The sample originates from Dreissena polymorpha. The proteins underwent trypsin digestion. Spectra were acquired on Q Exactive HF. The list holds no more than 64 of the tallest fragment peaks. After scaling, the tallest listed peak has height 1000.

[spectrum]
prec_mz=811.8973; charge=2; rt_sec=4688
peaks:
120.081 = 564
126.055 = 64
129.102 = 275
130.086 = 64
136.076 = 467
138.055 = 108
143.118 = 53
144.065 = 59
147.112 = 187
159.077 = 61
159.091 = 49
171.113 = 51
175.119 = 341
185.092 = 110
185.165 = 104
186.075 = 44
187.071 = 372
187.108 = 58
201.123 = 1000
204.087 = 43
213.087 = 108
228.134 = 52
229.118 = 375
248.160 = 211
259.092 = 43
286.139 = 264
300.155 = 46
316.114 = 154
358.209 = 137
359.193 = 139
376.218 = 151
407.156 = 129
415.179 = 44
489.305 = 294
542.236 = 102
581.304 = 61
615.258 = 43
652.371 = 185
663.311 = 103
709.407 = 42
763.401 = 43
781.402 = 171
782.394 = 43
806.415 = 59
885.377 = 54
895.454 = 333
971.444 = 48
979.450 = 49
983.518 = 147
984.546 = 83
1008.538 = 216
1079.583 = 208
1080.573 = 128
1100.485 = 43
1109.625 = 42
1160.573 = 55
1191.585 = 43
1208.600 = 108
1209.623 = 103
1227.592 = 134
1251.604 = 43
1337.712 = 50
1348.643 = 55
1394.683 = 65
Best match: DLGEEALNEYLQTK
Conf.: 99%
Calculated monoisotopic mass: 1621.7835 Da | Explained intensity: 66% | Bond coverage: 12 of 13 | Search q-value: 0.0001 | Protein match: formyltetrahydrofolate dehydrogenase (DPMN_000340, A0A9D4RPE9) | Neutral mass: 1621.780 Da | Order not shown by the fragments: D1-L2
Explained peaks: 129.102 = y1-H2O | 130.086 = y1-NH3 | 136.076 = immonium Y | 143.118 = int LG-CO | 147.112 = y1 | 159.077 = int GE-CO | 171.113 = int LG | 187.071 = int GE | 201.123 = a2 | 228.134 = int LN | 229.118 = b2 | 248.160 = y2 | 259.092 = int EE | 286.139 = b3 | 300.155 = int LGE | 316.114 = int GEE | 358.209 = y3-H2O | 359.193 = y3-NH3 | 376.218 = y3 | 407.156 = int NEY | 415.179 = b4 | 489.305 = y4 | 615.258 = b6 | 652.371 = y5 | 763.401 = y6-H2O | 781.402 = y6 | 895.454 = y7 | 971.444 = b9 | 1008.538 = y8 | 1079.583 = y9 | 1191.585 = y10-NH3 | 1208.600 = y10 | 1394.683 = y12